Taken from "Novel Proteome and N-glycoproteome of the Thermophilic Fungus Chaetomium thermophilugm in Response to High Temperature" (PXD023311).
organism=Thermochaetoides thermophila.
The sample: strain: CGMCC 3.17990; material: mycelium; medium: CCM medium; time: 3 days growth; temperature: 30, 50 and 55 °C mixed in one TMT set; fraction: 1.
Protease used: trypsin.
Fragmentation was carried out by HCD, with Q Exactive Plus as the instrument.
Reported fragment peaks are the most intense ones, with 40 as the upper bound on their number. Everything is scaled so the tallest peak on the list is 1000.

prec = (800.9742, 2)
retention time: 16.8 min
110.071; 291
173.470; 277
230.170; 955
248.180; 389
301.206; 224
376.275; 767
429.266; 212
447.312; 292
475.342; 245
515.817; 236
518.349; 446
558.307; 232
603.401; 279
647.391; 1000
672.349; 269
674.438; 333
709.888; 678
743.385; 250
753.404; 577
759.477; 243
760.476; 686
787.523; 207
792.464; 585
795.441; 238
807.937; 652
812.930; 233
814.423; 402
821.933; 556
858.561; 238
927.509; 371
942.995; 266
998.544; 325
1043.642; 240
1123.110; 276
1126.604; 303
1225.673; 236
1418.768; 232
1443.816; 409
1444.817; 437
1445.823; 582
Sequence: (tmt)-AQENAALAQVK(tmt) (0.99)
Chemical formula: C64[13C]8H123N17[15N]2O21 | Precursor mass error: -0.7 ppm | Explained intensity: 43% | Bonds covered: 10 of 10 | Protein match: Nucleoporin NUP133 (NUP133, G0S9A7) | Residues: 963-973 | Taxon: Chaetomium thermophilum | Neutral mass: 1599.934 Da
Fragment assignments:
* 376.275 = y1
* 475.342 = y2
* 603.401 = y3
* 674.438 = y4
* 787.523 = y5
* 858.561 = y6
* 1043.642 = y8
* 301.206 = b1
* 429.266 = b2
* 558.307 = b3
* 672.349 = b4
* 743.385 = b5
* 814.423 = b6
* 927.509 = b7
* 998.544 = b8
* 1126.604 = b9
* 1225.673 = b10
* 792.464 = precursor-NH3 2+
* 230.170 = tag ion
Likely also present: (tmt)-K(tmt)GDIASIC(cam)DSHIEAAK(tmt) [z=3] - y2 447.312, y3 518.349, y4 647.391, b3 759.477, y5 760.476, b9 1418.768